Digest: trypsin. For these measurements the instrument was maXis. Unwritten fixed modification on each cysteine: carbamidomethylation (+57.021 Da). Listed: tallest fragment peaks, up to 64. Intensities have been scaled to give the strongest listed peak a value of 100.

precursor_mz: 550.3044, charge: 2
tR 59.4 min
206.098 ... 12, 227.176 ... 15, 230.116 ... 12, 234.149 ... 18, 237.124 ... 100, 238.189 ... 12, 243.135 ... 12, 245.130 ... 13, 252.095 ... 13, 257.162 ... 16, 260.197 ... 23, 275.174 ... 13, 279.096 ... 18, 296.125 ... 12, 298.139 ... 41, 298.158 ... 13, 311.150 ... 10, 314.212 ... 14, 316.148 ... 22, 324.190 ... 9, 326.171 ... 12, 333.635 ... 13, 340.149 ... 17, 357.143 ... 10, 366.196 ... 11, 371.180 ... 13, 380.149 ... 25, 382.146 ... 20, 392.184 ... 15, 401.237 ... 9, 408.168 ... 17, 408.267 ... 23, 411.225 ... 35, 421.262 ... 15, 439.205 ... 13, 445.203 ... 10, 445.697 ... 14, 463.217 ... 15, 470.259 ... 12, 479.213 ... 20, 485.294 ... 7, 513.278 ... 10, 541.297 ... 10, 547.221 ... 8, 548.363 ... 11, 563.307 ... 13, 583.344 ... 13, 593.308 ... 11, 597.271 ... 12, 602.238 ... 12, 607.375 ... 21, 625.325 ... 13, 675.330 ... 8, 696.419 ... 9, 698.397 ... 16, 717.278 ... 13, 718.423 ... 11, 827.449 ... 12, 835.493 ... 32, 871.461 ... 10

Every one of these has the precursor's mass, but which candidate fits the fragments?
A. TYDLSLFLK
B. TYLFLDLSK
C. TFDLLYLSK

The answer is A. For the b and y ions, the match counts are 4 for A, 2 for B and 1 for C.

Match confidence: probable
What each peak is: 237.12 is a2, 298.14 is int(DLS-H2O), 835.49 is y7, 380.15 is b3, 260.20 is y2, 316.15 is int(DLS), 607.38 is y5, 479.21 is int(YDLS), 392.18 is int(YDL), 541.30 is precursor-H2O^2, 675.33 is b6-H2O